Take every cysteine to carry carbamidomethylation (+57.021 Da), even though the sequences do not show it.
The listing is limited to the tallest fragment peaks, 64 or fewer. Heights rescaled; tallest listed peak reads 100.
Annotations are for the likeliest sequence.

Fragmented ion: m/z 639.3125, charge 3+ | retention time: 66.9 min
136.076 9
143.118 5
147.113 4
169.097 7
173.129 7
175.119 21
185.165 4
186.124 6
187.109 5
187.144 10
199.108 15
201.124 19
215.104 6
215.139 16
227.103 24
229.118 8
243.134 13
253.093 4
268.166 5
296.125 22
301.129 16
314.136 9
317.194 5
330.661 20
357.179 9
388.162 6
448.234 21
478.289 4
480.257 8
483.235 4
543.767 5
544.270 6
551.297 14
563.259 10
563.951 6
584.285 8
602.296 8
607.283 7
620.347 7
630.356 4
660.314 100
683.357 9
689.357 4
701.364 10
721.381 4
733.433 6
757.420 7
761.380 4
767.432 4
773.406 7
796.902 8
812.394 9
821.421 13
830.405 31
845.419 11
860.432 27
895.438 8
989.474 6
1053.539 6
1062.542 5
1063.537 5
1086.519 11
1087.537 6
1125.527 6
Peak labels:
  175.119 y1
  448.234 y3
  563.259 y4
  660.314 y5
  330.661 y5 2+
  773.406 y6
  860.432 y7
  989.474 y8
  1086.519 y9
  543.767 y9 2+
  301.129 b2
  388.162 b3
  602.296 b5
  701.364 b6
  830.405 b7
  483.235 b4-H2O
  584.285 b5-H2O
  683.357 b6-H2O
  812.394 b7-H2O
  1125.527 b10-H2O
  173.129 int(SL-CO)
  187.144 int(LT-CO)
  199.108 int(EP-CO)
  201.124 int(SL)
  215.139 int(LT)
  227.103 int(EP)
  229.118 int(VE)
  296.125 int(PES-H2O)
  314.136 int(PES)
  136.076 imm(Y)
  544.270 y9 2+ M+1
Peptide call: YHSLTVEPESLPDCLR, very high, 99%
Modifications: only the fixed ones; Theoretical neutral mass: 1914.9146 Da; Precursor error: +0.6 ppm; Bond coverage: 12 of 15; Source protein: Anthranilate synthase, component II (Pden_2136, A1B3Y4); Location: 128-143; Taxon: Paracoccus denitrificans; Order not shown by the fragments: Y1-H2, L4-T5, C14-L15

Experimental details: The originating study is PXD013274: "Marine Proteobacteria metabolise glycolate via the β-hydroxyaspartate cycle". The sample was prepared from Paracoccus denitrificans PD1222. Conditions of this sample: strain: PD1222; material: cells; time: mid-exponential phase; extract: SDS lysate, tryptic peptides (SP3). The digestion used trypsin. Source instrument: Q Exactive.